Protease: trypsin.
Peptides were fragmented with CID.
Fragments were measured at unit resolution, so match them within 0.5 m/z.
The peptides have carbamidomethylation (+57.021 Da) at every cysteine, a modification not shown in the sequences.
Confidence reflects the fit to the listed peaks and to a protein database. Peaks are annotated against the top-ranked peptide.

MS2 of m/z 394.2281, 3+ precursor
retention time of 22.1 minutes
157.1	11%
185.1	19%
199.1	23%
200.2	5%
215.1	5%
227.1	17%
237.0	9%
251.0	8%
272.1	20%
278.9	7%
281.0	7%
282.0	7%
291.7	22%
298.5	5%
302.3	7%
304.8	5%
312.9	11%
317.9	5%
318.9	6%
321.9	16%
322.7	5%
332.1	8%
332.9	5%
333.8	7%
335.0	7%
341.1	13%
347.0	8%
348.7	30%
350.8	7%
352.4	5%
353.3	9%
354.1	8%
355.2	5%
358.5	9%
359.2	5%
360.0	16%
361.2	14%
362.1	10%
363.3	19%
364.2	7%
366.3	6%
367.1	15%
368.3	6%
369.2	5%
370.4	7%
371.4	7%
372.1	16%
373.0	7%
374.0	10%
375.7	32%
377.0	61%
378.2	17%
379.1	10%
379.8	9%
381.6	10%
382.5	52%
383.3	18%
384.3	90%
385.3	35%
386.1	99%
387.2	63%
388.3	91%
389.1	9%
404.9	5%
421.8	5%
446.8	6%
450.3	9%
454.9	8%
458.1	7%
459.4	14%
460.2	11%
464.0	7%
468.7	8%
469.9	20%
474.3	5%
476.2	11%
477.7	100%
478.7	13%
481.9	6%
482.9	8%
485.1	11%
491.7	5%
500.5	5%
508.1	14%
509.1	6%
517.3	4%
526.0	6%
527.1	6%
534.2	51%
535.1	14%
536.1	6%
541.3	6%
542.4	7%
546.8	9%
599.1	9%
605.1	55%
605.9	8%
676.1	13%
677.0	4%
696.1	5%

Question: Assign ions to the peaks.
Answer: y2+ +PR 272.1, y3+ +N 386.1, y4+ +V 485.1, y8++ 477.7, y9++ +I 534.2, b2+ +II 227.1, b5+ +KDE 599.1, b6++ +P 348.7, a2+ 199.1, prec-H2O+++ 388.3

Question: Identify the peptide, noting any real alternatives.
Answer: IIKDEPVNPR
Posterior probability: 0.99
Not ruled out: none close

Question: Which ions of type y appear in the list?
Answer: y2, y3, y4, y8 and y9.